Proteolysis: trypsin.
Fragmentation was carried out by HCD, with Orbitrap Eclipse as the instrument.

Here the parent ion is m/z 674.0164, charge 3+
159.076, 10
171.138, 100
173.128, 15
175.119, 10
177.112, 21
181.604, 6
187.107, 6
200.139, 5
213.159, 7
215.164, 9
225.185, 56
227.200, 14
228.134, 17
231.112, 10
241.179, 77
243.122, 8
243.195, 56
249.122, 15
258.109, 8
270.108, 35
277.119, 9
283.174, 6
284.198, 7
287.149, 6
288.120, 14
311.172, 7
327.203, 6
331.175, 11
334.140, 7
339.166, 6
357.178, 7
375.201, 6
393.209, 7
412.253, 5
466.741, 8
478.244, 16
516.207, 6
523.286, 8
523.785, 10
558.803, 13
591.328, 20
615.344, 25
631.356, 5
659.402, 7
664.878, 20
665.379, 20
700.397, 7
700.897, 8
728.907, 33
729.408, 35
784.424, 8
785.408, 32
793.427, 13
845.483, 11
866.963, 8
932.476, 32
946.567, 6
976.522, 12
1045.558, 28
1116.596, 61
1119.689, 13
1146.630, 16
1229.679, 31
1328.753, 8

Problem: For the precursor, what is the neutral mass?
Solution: From (m/z − 1.00728) × 3 we get 2019.027 Da.

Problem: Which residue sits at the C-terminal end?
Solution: Arginine, symbol R.

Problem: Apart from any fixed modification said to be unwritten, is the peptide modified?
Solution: Yes. Modification(s): carbamidomethylation on H13.

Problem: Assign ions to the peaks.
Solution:
y1 +R	175.119
y4 +MAT	478.244
y5 +L	591.328
y6 +H(cam)	785.408
y6++	393.209
y7 +F	932.476
y7++	466.741
y8 +L	1045.558
y8++	523.286
y9 +A	1116.596
y9++	558.803
y10 +I	1229.679
y10++	615.344
y11 +V	1328.753
y11++	664.878
y12++ +A	700.397
y13++ +G	728.907
y14++ +E	793.427
y15++ +F	866.963
b2 +GT	159.076
b3 +E	288.120
y4-NH3++	231.112
y14-H2O++	784.424
b3-H2O	270.108
internal-VI	213.159
internal-GAV	228.134
internal-EF-CO	249.122
internal-EGA	258.109
internal-EF	277.119
internal-AVI	284.198
internal-FEG	334.140
internal-EGAV	357.178
y8++ iso1	523.785
y11++ iso1	665.379
y12++ iso1	700.897
y13++ iso1	729.408

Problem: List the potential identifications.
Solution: GTEFEGAVIALFH(cam)LMATR, probability 90%

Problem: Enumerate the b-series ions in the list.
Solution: b2 and b3.

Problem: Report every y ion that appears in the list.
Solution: y1, y4, y5, y6, y7, y8, y9, y10, y11, y12, y13, y14 and y15.